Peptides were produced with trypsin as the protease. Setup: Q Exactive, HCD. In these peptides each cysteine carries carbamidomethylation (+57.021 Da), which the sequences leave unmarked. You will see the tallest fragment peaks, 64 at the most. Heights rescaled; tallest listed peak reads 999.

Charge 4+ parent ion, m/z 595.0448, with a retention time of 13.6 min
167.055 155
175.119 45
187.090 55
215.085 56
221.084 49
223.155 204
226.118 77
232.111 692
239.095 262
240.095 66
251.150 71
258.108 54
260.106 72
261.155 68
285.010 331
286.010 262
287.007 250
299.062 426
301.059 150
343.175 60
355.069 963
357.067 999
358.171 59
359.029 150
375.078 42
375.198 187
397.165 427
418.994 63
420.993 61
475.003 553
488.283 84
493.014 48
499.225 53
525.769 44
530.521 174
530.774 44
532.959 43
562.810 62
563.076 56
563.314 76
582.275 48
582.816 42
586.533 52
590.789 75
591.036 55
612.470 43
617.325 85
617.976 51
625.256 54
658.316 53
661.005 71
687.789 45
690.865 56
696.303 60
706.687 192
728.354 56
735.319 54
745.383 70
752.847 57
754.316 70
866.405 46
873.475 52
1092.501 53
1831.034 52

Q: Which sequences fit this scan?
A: {"CVHIEDKDHEQIKQEINNK": "confident, 99%"}

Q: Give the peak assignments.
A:
- 232.11: a_2+
- 260.11: b_2+
- 261.16: y_2+
- 358.17: y_3-NH3+
- 375.20: y_3+
- 397.17: b_3+
- 488.28: y_4+
- 499.23: b_8++
- 590.79: precursor-NH3++++
- 591.04: precursor-NH3++++ iso1
- 617.33: y_5+
- 661.01: y_16+++
- 687.79: b_11-NH3++
- 690.87: y_11++
- 696.30: b_11++
- 706.69: y_17+++
- 728.35: y_6-NH3+
- 745.38: y_6+
- 752.85: b_12++
- 754.32: b_6+
- 873.48: y_7+